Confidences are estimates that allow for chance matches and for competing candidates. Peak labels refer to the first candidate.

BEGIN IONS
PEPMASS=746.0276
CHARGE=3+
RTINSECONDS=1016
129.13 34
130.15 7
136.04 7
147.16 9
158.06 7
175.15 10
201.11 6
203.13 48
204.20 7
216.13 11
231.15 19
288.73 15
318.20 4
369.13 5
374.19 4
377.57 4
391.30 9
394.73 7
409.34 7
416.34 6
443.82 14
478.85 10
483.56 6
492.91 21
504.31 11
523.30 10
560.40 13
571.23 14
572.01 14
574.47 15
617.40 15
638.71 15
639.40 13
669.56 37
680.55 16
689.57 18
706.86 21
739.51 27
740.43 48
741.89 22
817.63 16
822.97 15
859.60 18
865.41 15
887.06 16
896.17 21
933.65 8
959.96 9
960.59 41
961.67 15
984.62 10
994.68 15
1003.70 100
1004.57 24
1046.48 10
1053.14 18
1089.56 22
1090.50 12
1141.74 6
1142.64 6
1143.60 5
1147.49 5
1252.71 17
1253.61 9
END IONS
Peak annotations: y1+ +R (175.15), y3+ +SE (391.30), y4+ +L (504.31), y5+ +L (617.40), y7++ +GN (394.73), y8+ +A (859.60), y9+ +T (960.59), y10+ +E (1089.56), y11+ +Y (1252.71), y16++ (896.17), y17++ +K (959.96), y18++ +S (1003.70), y18+++ (669.56), y19++ +V (1053.14), b2+ +MV (231.15), b3+ +S (318.20), b9+ (984.62), b10+ +Y (1147.49), b10++ (574.47), b11++ +E (638.71), b12++ +T (689.57), y1-NH3+ (158.06), y3-NH3+ (374.19), y16-H2O++ (887.06), y18-H2O++ (994.68), b12-H2O++ (680.55), a2+ (203.13), b9++ or y13+++ (492.91), precursor-H2O+++ (740.43), Imm-Y (136.04), y9+ isotope (961.67), y10+ isotope (1090.50), y11+ isotope (1253.61)
Likeliest peptide: MVSKEQGSHYETAGNLLSER (confidence 99%)
Modifications: none | Monoisotopic mass: 2235.0590 Da | Precursor mass error: +0.9 ppm | Explained intensity: 63% | Organism: Mus musculus | Precursor neutral mass: 2235.061 Da

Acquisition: The biological material was derived from Mus musculus. Recorded for this sample: strain: TX1072 female embryonic stem cell line or derived clone; material: embryonic stem cell nuclear extract; extract: anti-FLAG immunoprecipitation, on-bead digest. Proteolysis: trypsin. Fragmentation by HCD; spectra measured on Orbitrap Fusion. Low-resolution MS/MS; allow 0.5 m/z on fragment masses.